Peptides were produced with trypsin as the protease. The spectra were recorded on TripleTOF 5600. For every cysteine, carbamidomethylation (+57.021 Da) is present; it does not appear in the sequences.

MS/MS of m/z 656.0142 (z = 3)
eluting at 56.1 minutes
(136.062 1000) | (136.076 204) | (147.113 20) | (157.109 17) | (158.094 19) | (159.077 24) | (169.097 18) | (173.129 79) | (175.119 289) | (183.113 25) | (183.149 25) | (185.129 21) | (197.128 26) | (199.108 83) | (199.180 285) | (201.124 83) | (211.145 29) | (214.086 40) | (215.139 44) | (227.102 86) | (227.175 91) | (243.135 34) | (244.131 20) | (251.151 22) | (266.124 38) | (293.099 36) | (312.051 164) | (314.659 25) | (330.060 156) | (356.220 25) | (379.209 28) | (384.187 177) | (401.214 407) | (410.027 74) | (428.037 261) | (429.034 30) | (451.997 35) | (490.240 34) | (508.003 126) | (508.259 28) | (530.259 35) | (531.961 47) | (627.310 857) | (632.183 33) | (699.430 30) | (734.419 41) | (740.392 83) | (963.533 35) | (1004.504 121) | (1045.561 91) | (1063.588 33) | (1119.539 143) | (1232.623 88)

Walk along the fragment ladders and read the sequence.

Neutral mass 1965.021 Da (precursor m/z 656.0142, 3+).

From a start of water plus a proton (19.018), the y ions read from the C-terminal end:
y1 175.119: +156.101 = R
y3 401.214: +226.095 = a gap (could be E + P, in either order)
y4 530.259: +129.045 = E
y5 627.310: +97.051 = P
y6 740.392: +113.082 = L/I
y8 1004.504: +264.112 = a gap (could be T + Y, in either order)
y9 1119.539: +115.035 = D
y10 1232.623: +113.084 = L/I
From the end of the y ladder to the whole peptide (MH+): 733.41 = residues not identified by this step

In the b series, reading runs from the N-terminus and begins at a proton (1.007):
b2 227.175: +226.168 = possibly L/I + L/I
b3 356.220: +129.045 = E
b? 734.419: +378.199 = residues not identified by this step
b? 1063.588: +329.169 = residues not identified by this step

From b 1063.588, y 1004.504 and the neutral mass: 101.06 = T
From b 1063.588, y 740.392 and the neutral mass: 163.06 = Y

From these steps alone: [226.168 Da]E[378.199 Da]LDTYLPE[226.095 Da]R. L = Leu or Ile.

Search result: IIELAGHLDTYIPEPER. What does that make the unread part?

The gap of 226.168 is II, calculated 226.168.
The gap of 378.199 is LAGH, calculated 378.202.
The gap of 226.095 is PE, calculated 226.095.
The peptide's calculated mass is 1965.021 Da.

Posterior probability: 0.99
Fragment matches: 136.076 -> Imm-Y, 157.109 -> y(1)-H2O, 158.094 -> y(1)-NH3, 175.119 -> y(1), 183.149 -> internal IP-CO, 185.129 -> internal LA, 199.108 -> internal PE-CO, 199.180 -> a(2), 211.145 -> internal IP, 215.139 -> internal IE-CO, 227.102 -> internal PE, 227.175 -> b(2), 243.135 -> internal IE, 251.151 -> internal HL, 266.124 -> internal AGH, 356.220 -> b(3), 379.209 -> internal LAGH, 384.187 -> y(3)-NH3, 401.214 -> y(3), 530.259 -> y(4), 627.310 -> y(5), 734.419 -> b(7), 740.392 -> y(6), 1004.504 -> y(8), 1045.561 -> b(10)-H2O, 1063.588 -> b(10), 1119.539 -> y(9), 1232.623 -> y(10)